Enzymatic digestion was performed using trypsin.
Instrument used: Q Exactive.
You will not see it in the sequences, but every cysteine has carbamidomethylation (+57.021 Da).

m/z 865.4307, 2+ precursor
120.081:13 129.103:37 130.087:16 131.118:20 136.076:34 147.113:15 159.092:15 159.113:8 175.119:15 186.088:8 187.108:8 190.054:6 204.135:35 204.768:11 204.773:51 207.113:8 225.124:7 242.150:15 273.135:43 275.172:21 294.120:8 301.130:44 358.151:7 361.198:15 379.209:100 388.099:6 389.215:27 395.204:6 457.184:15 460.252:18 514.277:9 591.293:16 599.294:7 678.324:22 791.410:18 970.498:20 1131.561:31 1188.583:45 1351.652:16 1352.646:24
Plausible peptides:
1) LQHYGPGWLSMANAGK, 99%
Modified residues: none
Elemental formula: C78H116N22O21S
Share of listed intensity explained: 77%
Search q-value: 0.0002
Measured neutral mass: 1728.847 Da
Residues the ladder does not order: L1-Q2, P6-W8
Assigned peaks: 129.103: y1-H2O, 130.087: y1-NH3, 136.076: imm Y, 147.113: y1, 159.092: imm W, 186.088: int(AN), 187.108: y2-NH3, 204.135: y2, 225.124: b2-NH3, 242.150: b2, 273.135: int(HY-CO), 275.172: y3, 301.130: int(HY), 358.151: int(HYG), 361.198: b3-H2O, 379.209: b3, 389.215: y4, 460.252: y5, 591.293: y6, 599.294: b5, 678.324: y7, 791.410: y8, 1131.561: y11, 1188.583: y12, 1351.652: y13, 1352.646: y13 13C